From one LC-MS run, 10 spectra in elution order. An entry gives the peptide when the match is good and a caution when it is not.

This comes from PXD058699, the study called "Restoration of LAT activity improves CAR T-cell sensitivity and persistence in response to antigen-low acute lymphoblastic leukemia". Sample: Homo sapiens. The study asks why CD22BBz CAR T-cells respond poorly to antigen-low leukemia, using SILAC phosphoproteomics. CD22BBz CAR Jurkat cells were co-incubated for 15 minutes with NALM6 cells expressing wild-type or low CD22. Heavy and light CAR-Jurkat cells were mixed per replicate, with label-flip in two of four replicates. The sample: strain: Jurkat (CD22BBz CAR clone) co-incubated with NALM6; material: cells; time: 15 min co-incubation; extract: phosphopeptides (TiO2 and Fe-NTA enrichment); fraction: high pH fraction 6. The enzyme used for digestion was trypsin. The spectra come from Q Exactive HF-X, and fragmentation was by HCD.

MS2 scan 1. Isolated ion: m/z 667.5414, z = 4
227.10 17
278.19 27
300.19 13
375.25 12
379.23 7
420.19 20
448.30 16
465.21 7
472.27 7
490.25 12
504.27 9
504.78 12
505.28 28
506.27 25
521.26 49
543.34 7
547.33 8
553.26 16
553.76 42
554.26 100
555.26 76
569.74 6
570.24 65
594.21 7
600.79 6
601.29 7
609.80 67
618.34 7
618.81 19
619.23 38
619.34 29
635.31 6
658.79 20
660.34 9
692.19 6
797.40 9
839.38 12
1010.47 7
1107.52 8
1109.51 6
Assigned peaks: 278.19 = y2+ +PR[+6.0201] | 609.80 = y10++ | 300.19 = b2+ +R[+6.0201]H | 839.38 = b7+ | 420.19 = b7++ | 600.79 = y10-H2O++ | 379.23 = b3-H2O+
Candidate peptides:
* R[+6.0201]HPPDDDLSQDS[+79.9663]PEQEASK[+4.0251]S[+79.9663]PR[+6.0201] | unlikely
* R[+6.0201]HPPDDDLSQDS[+79.9663]PEQEAS[+79.9663]K[+4.0251]SPR[+6.0201] | unlikely
* R[+6.0201]HPPDDDLS[+79.9663]QDSPEQEASK[+4.0251]S[+79.9663]PR[+6.0201] | unlikely
The site of the modification is ambiguous.

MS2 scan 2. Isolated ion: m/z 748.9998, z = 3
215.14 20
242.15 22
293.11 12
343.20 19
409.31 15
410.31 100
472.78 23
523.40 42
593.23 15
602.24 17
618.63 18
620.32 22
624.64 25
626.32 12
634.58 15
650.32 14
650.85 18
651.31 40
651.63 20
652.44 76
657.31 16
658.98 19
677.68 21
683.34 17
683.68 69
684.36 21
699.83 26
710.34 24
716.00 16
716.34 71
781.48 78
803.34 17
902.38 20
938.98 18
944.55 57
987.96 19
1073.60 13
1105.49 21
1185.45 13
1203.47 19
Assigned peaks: 410.31 = y3+ +PK[+4.0251]R[+6.0201] | 523.40 = y4+ +I | 652.44 = y5+ +E | 781.48 = y6+ +E | 944.55 = y7+ +Y | 472.78 = y7++ | 1073.60 = y8+ +E | 987.96 = y16-H3PO4++ | 1203.47 = b11-H3PO4+ | 602.24 = b11-H3PO4++ | 716.34 = p-H3PO4+++ | 293.11 = int. EY
Candidate peptides:
* TAS[+79.9663]ETR[+6.0201]SEGS[+79.9663]EYEEIPK[+4.0251]R[+6.0201] | unlikely
* TAS[+79.9663]ETR[+6.0201]S[+79.9663]EGSEYEEIPK[+4.0251]R[+6.0201] | unlikely
* TASETR[+6.0201]S[+79.9663]EGS[+79.9663]EYEEIPK[+4.0251]R[+6.0201] | unlikely
* TASET[+79.9663]R[+6.0201]SEGS[+79.9663]EYEEIPK[+4.0251]R[+6.0201] | unlikely
The site of the modification is ambiguous.

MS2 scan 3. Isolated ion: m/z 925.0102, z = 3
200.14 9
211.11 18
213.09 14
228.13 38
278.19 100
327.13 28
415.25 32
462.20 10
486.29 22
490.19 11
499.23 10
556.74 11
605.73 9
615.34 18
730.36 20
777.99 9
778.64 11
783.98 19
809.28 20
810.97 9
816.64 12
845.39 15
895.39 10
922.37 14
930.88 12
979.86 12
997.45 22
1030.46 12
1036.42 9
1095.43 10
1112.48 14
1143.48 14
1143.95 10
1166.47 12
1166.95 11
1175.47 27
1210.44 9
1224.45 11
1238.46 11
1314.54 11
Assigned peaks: 278.19 = y2+ +PR[+6.0201] | 415.25 = y3+ +H | 486.29 = y4+ +A | 615.34 = y5+ +E | 730.36 = y6+ +D | 845.39 = y7+ +D | 228.13 = b2+ +IN | 1036.42 = b9+ | 1210.44 = y10-H3PO4+ | 605.73 = y10-H3PO4++ | 979.86 = y17-H3PO4++ | 1224.45 = y21-H3PO4++ | 211.11 = b2-NH3+ | 200.14 = a2+ | 213.09 = int. PD | 327.13 = int. NPD | 490.19 = int. PDNY
Candidate peptides:
* INPDNYGM[+15.9949]DLNSDDS[+79.9663]T[+79.9663]DDEAHPR[+6.0201] | confident
Share of listed intensity explained: 55%
Bond coverage: 8 of 22

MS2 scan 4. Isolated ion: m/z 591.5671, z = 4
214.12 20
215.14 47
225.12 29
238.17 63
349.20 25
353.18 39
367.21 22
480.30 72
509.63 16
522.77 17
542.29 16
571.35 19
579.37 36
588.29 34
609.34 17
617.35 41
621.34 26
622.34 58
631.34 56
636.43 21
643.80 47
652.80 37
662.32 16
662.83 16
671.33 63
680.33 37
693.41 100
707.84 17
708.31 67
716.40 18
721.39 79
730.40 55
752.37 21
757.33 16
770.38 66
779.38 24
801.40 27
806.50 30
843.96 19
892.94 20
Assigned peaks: 238.17 = y2+ +SK[+4.0251] | 367.21 = y3+ +E | 480.30 = y4+ +L | 579.37 = y5+ +V | 693.41 = y6+ +N | 806.50 = y7+ +I | 680.33 = b12++ | 779.38 = b14++ +PT | 892.94 = b16++ +IN | 349.20 = y3-H2O+ | 801.40 = y14-NH3++ | 631.34 = b12-H3PO4++ | 671.33 = b12-H2O++ | 730.40 = b14-H3PO4++ | 770.38 = b14-H2O++ | 843.96 = b16-H3PO4++ | 214.12 = int. NV | 215.14 = int. TI
Candidate peptides:
* GR[+6.0201]LPNNSS[+79.9663]R[+6.0201]PSTPTINVLESK[+4.0251] | unlikely
* GR[+6.0201]LPNNS[+79.9663]SR[+6.0201]PSTPTINVLESK[+4.0251] | unlikely
* GR[+6.0201]LPNNSSR[+6.0201]PST[+79.9663]PTINVLESK[+4.0251] | unlikely
* GR[+6.0201]LPNNSSR[+6.0201]PS[+79.9663]TPTINVLESK[+4.0251] | unlikely
The site of the modification is ambiguous.

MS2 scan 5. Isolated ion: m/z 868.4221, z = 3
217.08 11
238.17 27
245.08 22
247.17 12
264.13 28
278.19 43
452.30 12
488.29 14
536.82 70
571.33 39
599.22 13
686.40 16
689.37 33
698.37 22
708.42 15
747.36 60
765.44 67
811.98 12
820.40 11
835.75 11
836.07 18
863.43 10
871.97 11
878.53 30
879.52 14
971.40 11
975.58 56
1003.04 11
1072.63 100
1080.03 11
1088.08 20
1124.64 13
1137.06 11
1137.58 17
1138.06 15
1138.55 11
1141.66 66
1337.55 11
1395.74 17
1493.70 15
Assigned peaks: 238.17 = y2+ +SK[+4.0251] | 452.30 = y4+ +TI | 708.42 = y7+ +GAQ | 765.44 = y8+ +G | 878.53 = y9+ +L | 975.58 = y10+ +P | 488.29 = y10++ | 1072.63 = y11+ +P | 536.82 = y11++ | 871.97 = y17++ | 1141.66 = y12-H3PO4+ | 571.33 = y12-H3PO4++ | 247.17 = int. NK[+4.0251]
Candidate peptides:
* GAWGNNM[+15.9949]NSGLNK[+4.0251]S[+79.9663]PPLGGAQTISK[+4.0251] | possible
* GAW[+15.9949]GNNMNSGLNK[+4.0251]S[+79.9663]PPLGGAQTISK[+4.0251] | unlikely
* GAWGNNM[+15.9949]NS[+79.9663]GLNK[+4.0251]SPPLGGAQTISK[+4.0251] | unlikely
The site of the modification is ambiguous.

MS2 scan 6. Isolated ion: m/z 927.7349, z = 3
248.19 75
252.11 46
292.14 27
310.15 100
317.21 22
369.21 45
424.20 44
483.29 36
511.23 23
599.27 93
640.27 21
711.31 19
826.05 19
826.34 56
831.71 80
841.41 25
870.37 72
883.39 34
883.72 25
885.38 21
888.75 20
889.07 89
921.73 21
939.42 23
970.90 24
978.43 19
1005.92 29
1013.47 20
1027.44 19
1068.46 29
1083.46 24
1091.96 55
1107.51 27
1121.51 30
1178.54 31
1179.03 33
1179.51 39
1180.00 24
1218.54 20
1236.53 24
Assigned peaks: 248.19 = y2+ +PK[+4.0251] | 599.27 = y5+ +PSS[+79.9663] | 841.41 = y7+ +LE | 1107.51 = y9+ +HE | 978.43 = y16++ | 1179.51 = y20++ | 870.37 = y22+++ +HN | 310.15 = b3+ +TAH | 424.20 = b4+ +N | 511.23 = b5+ +S | 640.27 = b6+ +E | 711.31 = b7+ +A | 939.42 = b9+ +DL | 1068.46 = b10+ +E | 970.90 = b17++ | 1027.44 = b18++ +L | 1091.96 = b19++ +E | 317.21 = y3-H3PO4+ | 1218.54 = y10-H2O+ | 292.14 = b3-H2O+ | 1083.46 = b19-NH3++ | 921.73 = p-H2O+++ | 252.11 = int. HN
Candidate peptides:
* TAHNSEADLEESFNEHELEPSS[+79.9663]PK[+4.0251] | confident
Share of listed intensity explained: 59%
Bond coverage: 14 of 23

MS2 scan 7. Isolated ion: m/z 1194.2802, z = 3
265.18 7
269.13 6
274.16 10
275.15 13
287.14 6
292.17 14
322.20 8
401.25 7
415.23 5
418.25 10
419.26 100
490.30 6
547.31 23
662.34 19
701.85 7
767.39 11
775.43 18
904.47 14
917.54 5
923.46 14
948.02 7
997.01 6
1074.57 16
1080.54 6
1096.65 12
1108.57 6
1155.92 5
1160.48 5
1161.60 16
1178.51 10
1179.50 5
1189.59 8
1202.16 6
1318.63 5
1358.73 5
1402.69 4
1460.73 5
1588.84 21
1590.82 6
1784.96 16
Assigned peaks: 917.54 = y9+ | 1588.84 = y15+ | 1784.96 = y17+ +PV | 1202.16 = y22++ | 1358.73 = y25++ +PSE | 1178.51 = b10+ | 997.01 = b17++ | 767.39 = b7-H3PO4+ | 1080.54 = b10-H3PO4+ | 1160.48 = b10-H2O+ | 948.02 = b17-H3PO4++ | 1161.60 = p-H3PO4+++ | 269.13 = int. GPN
Candidate peptides:
* VPVHQHS[+79.9663]PSEPFLEK[+4.0251]PVPDMTQVSGPNAQLVK[+4.0251] | possible

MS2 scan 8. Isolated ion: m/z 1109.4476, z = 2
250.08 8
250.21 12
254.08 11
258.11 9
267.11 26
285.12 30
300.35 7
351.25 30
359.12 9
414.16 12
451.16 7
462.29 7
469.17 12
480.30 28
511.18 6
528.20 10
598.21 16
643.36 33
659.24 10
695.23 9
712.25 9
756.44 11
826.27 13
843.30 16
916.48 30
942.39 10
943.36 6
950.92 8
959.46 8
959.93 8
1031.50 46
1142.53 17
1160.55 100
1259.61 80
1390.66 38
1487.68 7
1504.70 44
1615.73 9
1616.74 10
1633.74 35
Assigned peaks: 250.21 = y2+ +VK[+4.0251] | 351.25 = y3+ +T | 480.30 = y4+ +E | 643.36 = y5+ +Y | 756.44 = y6+ +L | 916.48 = y7+ +C[+57.0215] | 1031.50 = y8+ +D | 1160.55 = y9+ +E | 1259.61 = y10+ +V | 1390.66 = y11+ +M | 1504.70 = y12+ +N | 1633.74 = y13+ +E | 462.29 = y4-H2O+ | 1142.53 = y9-H2O+ | 1487.68 = y12-NH3+ | 1615.73 = y13-H2O+ | 359.12 = b4-H3PO4+ | 258.11 = int. QE | 1616.74 = y13-H2O+ M+1
Candidate peptides:
* DSS[+79.9663]SQENMVEDC[+57.0215]LYETVK[+4.0251] | possible
* DS[+79.9663]SSQENMVEDC[+57.0215]LYETVK[+4.0251] | unlikely
* DSSS[+79.9663]QENMVEDC[+57.0215]LYETVK[+4.0251] | unlikely
The site of the modification is ambiguous.

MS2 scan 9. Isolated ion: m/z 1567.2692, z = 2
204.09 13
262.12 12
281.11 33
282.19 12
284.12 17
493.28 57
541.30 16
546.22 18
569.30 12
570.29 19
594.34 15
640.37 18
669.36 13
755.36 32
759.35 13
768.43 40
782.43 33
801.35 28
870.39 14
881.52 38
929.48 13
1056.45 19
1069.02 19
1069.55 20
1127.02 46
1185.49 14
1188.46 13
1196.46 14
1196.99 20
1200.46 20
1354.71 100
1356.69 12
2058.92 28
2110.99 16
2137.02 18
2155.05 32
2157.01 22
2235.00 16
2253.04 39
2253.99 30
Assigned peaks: 282.19 = y2+ +TR[+6.0201] | 493.28 = y5+ +PGG | 594.34 = y6+ +T | 929.48 = y9+ +FST | 1354.71 = y14+ | 2058.92 = y20+ | 2253.04 = y22+ +PP | 1127.02 = y22++ | 541.30 = b6+ | 640.37 = b7+ +V | 768.43 = b8+ +Q | 881.52 = b9+ +L | 759.35 = y15-H2O++ | 2155.05 = y22-H3PO4+ | 2235.00 = y22-H2O+
Candidate peptides:
* VVLGDGVQLPPGDYSTT[+79.9663]PGGTLFSTTPGGTR[+6.0201] | possible
* VVLGDGVQLPPGDYS[+79.9663]TTPGGTLFSTTPGGTR[+6.0201] | unlikely
* VVLGDGVQLPPGDYST[+79.9663]TPGGTLFSTTPGGTR[+6.0201] | unlikely
* VVLGDGVQLPPGDY[+79.9663]STTPGGTLFSTTPGGTR[+6.0201] | unlikely
The site of the modification is ambiguous.

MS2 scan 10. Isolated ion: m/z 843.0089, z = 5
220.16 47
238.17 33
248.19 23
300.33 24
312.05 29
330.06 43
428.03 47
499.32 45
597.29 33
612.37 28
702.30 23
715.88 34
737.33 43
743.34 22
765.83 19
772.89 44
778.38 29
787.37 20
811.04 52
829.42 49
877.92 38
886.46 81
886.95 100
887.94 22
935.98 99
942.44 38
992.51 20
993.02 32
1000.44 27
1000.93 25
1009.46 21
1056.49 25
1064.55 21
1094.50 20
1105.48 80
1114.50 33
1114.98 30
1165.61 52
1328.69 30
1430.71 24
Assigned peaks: 238.17 = y2+ +SK[+4.0251] | 612.37 = y5+ +FQV | 1064.55 = y9+ | 1165.61 = y10+ +T | 1328.69 = y11+ +Y | 772.89 = y13++ +DT | 829.42 = y14++ +L | 886.46 = y15++ +N | 935.98 = y16++ +V | 992.51 = y17++ +L | 220.16 = b2+ +SK[+4.0251] | 597.29 = b5+ +S[+79.9663]PL | 877.92 = b15++ | 1114.50 = b19++ | 743.34 = b19+++ | 499.32 = b5-H3PO4+ | 1105.48 = b19-H2O++ | 993.02 = y17++ M+1
Candidate peptides:
* SK[+4.0251]S[+79.9663]PLPPEEEAK[+4.0251]DEEEDQTLVNLDTYTSDLHFQVSK[+4.0251] | likely
* S[+79.9663]K[+4.0251]SPLPPEEEAK[+4.0251]DEEEDQTLVNLDTYTSDLHFQVSK[+4.0251] | unlikely
The site of the modification is ambiguous.